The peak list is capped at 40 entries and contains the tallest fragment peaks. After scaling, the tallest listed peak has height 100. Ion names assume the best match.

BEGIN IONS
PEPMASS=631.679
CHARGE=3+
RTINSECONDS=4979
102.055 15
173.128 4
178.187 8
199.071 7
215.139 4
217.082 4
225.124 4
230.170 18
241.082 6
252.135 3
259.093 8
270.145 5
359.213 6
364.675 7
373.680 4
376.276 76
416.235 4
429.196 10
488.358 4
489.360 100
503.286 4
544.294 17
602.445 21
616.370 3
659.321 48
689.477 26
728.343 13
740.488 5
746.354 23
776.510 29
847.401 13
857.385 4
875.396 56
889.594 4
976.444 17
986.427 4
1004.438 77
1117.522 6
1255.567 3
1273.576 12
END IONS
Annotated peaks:
376.276	y1 +K(tmt)
489.360	y2 +I
602.445	y3 +L
689.477	y4 +S
776.510	y5 +S
889.594	y6 +L
359.213	b1 +(tmt)-E
416.235	b2 +G
544.294	b3 +Q
659.321	b4 +D
746.354	b5 +S
875.396	b6 +E
1004.438	b7 +E
1117.522	b8 +L
728.343	b5-H2O
857.385	b6-H2O
986.427	b7-H2O
1273.576	b10-H2O
847.401	a6
976.444	a7
199.071	int(SE-H2O)
217.082	int(SE)
241.082	int(EE-H2O)
259.093	int(EE)
102.055	imm E
230.170	tag ion
Likeliest peptide: (tmt)-EGQDSEELSSLIK(tmt)
Conf.: near certain
Not ruled out: n/a
PTMs: a TMT 6/10/11-plex tag on the N-terminus and a TMT 6/10/11-plex tag on K13 | Chemical formula: C75[13C]8H139N17[15N]2O30 | Theoretical neutral mass: 1892.0144 Da | Bonds covered: 12 of 12 | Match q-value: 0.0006 | Protein's organism: Homo sapiens

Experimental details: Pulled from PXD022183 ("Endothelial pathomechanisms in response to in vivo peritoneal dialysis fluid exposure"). The specimen is from Homo sapiens. The digest was prepared with trypsin. The instrument in this experiment was Q Exactive; ions were fragmented by HCD.